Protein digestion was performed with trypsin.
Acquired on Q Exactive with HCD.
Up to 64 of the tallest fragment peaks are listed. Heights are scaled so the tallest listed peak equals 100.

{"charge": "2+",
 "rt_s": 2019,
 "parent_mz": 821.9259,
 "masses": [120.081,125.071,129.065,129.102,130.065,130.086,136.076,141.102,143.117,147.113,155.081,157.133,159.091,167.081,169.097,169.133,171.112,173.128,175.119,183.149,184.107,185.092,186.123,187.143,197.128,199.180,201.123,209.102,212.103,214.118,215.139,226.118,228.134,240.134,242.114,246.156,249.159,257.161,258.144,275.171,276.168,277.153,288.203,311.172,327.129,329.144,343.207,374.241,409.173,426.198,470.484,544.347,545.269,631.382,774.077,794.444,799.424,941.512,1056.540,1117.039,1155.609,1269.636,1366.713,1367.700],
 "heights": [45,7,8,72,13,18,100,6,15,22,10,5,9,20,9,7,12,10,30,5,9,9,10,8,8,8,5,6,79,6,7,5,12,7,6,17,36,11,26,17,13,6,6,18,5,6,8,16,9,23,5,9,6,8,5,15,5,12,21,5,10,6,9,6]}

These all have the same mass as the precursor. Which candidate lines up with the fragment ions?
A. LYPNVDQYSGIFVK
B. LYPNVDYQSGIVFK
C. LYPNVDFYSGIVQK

Chosen: C (LYPNVDFYSGIVQK).

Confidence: almost certain
Fragment annotation: y1 = 147.113 | y2 = 275.171 | y3 = 374.241 | y5 = 544.347 | y6 = 631.382 | y7 = 794.444 | y8 = 941.512 | y9 = 1056.540 | y10 = 1155.609 | y12 = 1366.713 | b2 = 277.153 | b11 = 1269.636 | y1-H2O = 129.102 | y1-NH3 = 130.086 | y2-H2O = 257.161 | y2-NH3 = 258.144 | a2 = 249.159 | internal PNV = 311.172 | internal NVD = 329.144 | internal PNVD = 426.198 | imm(F) = 120.081 | imm(Y) = 136.076